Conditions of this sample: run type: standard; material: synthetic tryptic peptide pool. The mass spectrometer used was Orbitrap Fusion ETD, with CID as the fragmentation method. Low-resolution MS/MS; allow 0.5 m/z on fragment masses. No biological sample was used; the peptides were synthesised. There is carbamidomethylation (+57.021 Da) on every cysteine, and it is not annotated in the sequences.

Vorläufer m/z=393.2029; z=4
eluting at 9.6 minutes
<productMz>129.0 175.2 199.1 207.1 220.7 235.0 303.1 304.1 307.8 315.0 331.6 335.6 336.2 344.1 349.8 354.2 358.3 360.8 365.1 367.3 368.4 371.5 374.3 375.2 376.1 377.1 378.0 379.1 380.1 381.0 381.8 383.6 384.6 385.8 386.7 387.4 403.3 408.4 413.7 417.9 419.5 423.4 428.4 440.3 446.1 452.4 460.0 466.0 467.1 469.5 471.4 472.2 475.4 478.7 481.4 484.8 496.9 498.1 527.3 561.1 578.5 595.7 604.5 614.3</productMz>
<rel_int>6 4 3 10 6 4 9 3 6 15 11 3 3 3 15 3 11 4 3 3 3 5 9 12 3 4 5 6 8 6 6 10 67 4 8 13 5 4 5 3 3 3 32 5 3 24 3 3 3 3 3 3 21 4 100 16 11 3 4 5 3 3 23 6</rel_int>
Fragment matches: {"175.2": "y1", "303.1": "y2", "440.3": "y3", "527.3": "y4", "614.3": "y5", "428.4": "y8(2+)", "496.9": "y9(2+)", "331.6": "y9(3+)", "374.3": "y10(3+)", "604.5": "y11(2+)", "452.4": "y12(3+)", "481.4": "y13(3+)", "358.3": "b6(2+)", "384.6": "b7-18(2+)"}
Assignment: KSFSQHAGLSSHQR (near certain, 99%)
Chemical formula: C66H104N24O21
Calculated mass: 1568.7808 Da
Share of listed intensity explained: 53%
Backbone bonds with an ion: 11 of 13
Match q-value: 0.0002
Measured neutral mass: 1568.782 Da
Cleavage: one end was not made by the enzyme